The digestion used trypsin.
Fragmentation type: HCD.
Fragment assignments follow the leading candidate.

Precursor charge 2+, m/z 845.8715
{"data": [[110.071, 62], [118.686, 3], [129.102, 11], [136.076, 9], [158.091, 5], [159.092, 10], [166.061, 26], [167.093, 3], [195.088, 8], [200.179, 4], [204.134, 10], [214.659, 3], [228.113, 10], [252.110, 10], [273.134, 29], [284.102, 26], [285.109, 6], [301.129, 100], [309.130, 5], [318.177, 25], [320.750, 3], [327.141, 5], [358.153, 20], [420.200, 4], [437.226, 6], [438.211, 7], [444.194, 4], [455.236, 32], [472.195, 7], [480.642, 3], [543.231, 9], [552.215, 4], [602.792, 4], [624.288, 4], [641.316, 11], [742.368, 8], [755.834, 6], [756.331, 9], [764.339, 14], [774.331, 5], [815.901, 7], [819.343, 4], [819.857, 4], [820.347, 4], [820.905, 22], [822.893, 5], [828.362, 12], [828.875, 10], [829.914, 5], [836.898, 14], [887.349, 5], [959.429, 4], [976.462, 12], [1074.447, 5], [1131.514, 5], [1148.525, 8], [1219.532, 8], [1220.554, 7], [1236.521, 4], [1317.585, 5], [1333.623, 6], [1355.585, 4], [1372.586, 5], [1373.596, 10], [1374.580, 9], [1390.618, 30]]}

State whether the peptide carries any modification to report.
No, nothing to report.

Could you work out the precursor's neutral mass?
1689.728 Da, the result of (m/z minus 1.00728) times 2.

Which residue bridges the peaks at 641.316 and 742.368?
Here the gap is 101.052, a match for threonine (T) with its residue mass of 101.048.

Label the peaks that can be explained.
204.134: y(2) +GK
318.177: y(3) +N
455.236: y(4) +H
641.316: y(5) +W
742.368: y(6) +T
976.462: y(8) +SF
1148.525: y(10) +GD
1219.532: y(11) +A
1390.618: y(13) +GN
764.339: y(14)^2 +H
301.129: b(2) +YH
358.153: b(3) +G
472.195: b(4) +N
543.231: b(5) +A
1236.521: b(11)
129.102: y(1)-H2O
437.226: y(4)-H2O
438.211: y(4)-NH3
624.288: y(5)-NH3
959.429: y(8)-NH3
1074.447: y(9)-NH3
1372.586: y(13)-H2O
1373.596: y(13)-NH3
755.834: y(14)-NH3^2
273.134: a(2)
167.093: int. HG-CO
195.088: int. HG
252.110: int. HN
309.130: int. HGN
110.071: imm. H
136.076: imm. Y
159.092: imm. W
756.331: y(14)-NH3^2 M+1

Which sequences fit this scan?
* YHGNAGDSFTWHNGK - 0.99

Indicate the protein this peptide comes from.
Angiopoietin-related protein 2 (ANGPTL2, Q9UKU9), residues 400 to 414.

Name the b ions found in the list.
b2, b3, b4, b5 and b11.